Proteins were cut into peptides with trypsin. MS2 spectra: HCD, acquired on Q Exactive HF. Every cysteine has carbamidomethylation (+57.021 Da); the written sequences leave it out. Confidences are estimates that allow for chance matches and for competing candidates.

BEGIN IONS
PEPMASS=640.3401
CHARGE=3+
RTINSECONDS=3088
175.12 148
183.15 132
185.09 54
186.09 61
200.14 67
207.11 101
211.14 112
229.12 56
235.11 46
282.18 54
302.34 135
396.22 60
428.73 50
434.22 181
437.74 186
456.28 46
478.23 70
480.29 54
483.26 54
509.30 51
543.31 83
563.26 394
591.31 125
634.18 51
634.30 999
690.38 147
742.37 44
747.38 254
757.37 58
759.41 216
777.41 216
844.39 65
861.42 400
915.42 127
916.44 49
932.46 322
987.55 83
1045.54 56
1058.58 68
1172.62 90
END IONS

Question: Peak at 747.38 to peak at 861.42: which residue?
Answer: Observed 114.04, residue mass 114.04, matched to asparagine (N).

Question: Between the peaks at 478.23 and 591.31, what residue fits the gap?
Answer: The gap equals 113.08 and corresponds to leucine or isoleucine (L/I), which has a residue mass of 113.08.

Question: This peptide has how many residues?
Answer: It contains 17 residues.

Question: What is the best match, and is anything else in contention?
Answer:
- SFKDIVSPLANLAECVR, probability 99%

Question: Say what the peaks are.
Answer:
ion	m/z
y5	634.30
y7	861.42
y4	563.26
y8	932.46
y6	747.38
b7-H2O	759.41
b7	777.41
b8^2	437.74
y3	434.22
y1	175.12
b6	690.38
internal-PL-CO	183.15
y8-NH3	915.42
b5	591.31
internal-PL	211.14
a2	207.11
b11	1172.62
b9	987.55
b4	478.23
b10	1058.58
y7-NH3	844.39
internal-AN	186.09
internal-PLAN	396.22
y9	1045.54
internal-DI	229.12
internal-PLA	282.18
internal-SP	185.09
internal-PLANL	509.30
b8-H2O^2	428.73
b2	235.11
internal-KDIV	456.28

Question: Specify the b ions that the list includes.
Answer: b2, b4, b5, b6, b7, b8, b9, b10 and b11.

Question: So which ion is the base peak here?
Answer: Peak at m/z 634.30, assigned y5: the last 5 residues (AECVR), charge 1+.

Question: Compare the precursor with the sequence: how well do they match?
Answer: A theoretical m/z of 640.3400 puts the error at +0.1 ppm.

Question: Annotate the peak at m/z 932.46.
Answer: You are looking at y8 at m/z 932.46, which corresponds to the last 8 residues (ANLAECVR), charge 1+.